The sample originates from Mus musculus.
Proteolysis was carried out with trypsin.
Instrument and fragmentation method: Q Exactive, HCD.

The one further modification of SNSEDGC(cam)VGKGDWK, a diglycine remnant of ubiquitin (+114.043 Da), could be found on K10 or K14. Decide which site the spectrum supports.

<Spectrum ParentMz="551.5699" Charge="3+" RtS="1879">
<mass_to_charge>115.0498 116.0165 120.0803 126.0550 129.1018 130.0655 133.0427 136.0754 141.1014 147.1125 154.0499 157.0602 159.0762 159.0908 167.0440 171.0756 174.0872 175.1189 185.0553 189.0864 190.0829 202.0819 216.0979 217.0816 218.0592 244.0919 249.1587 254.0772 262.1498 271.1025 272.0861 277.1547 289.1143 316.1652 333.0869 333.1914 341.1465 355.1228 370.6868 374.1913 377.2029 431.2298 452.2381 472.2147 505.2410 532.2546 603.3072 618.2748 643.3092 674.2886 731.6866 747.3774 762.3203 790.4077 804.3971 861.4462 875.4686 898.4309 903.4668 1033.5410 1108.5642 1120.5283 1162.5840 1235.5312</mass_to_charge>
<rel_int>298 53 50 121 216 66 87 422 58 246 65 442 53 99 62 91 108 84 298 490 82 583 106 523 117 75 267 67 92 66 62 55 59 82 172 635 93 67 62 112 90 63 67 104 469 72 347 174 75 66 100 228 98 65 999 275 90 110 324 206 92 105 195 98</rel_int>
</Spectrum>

site: K10 | peptide: SNSEDGC(cam)VGK(gg)GDWK. Placement on K10 fits y1 at 147.1125, y2 at 333.1914 and y4 at 505.2410; placement on K14 does not.

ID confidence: 99%
Ion assignments:
mz,ion
147.1125,y1
333.1914,y2
505.2410,y4
747.3774,y5
374.1913,y5++
804.3971,y6
903.4668,y7
452.2381,y7++
532.2546,y8++
1120.5283,y9
1235.5312,y10
618.2748,y10++
202.0819,b2
289.1143,b3
129.1018,y1-H2O
316.1652,y2-NH3
216.0979,y3-NH3++
674.2886,y11-NH3++
185.0553,b2-NH3
271.1025,b3-H2O
272.0861,b3-NH3
174.0872,a2
189.0864,int(SE-CO)
217.0816,int(SE)
218.0592,int(GC(cam))
333.0869,int(DGC(cam))
472.2147,int(GK(gg)GD)
133.0427,Imm-C(cam)
159.0908,Imm-W